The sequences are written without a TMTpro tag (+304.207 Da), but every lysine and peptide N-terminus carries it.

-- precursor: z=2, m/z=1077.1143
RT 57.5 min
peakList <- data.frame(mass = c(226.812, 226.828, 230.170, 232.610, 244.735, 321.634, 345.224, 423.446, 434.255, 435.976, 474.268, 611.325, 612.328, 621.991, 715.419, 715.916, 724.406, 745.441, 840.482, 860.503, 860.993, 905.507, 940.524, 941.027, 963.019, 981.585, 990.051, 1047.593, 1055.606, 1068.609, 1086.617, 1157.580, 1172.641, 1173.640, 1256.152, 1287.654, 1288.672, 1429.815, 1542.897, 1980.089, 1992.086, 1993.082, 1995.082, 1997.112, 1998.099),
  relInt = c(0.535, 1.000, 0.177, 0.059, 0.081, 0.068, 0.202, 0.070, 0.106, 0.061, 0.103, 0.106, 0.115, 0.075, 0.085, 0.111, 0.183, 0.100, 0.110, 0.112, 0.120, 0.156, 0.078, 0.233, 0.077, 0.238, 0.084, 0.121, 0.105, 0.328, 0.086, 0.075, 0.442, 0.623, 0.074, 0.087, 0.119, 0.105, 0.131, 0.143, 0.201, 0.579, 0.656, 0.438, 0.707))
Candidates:
1) EKDSTFIIHEAVR, probability 99%
Mods: only the fixed ones; Molecular formula: C84[13C]14H159N21[15N]4O28; Intensity explained: 33%; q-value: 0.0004; Neutral mass: 2152.214 Da; Order not shown by the fragments: T5-I7
Fragment ions:
345.224	y3
434.255	b1
474.268	y4
611.325	y5
715.419	b7 2+
715.916	b7 2+ M+1
724.406	y6
840.482	b9 2+
940.524	b11 2+
981.585	b3
990.051	b12 2+
1068.609	b4
1172.641	y10
1173.640	y10 M+1
1287.654	y11
1429.815	b7
1542.897	b8

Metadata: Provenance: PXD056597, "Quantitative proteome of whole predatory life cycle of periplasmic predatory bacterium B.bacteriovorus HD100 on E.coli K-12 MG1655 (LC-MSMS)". Taxonomy: Bdellovibrio bacteriovorus HD100. Experimental condition: strain: HD100 and K-12 MG1655; material: cell pellet; genotype: wild type; medium: Ca/HEPES buffer. Peptides were produced with trypsin as the protease. What were the spectra measured on? Orbitrap Fusion Lumos.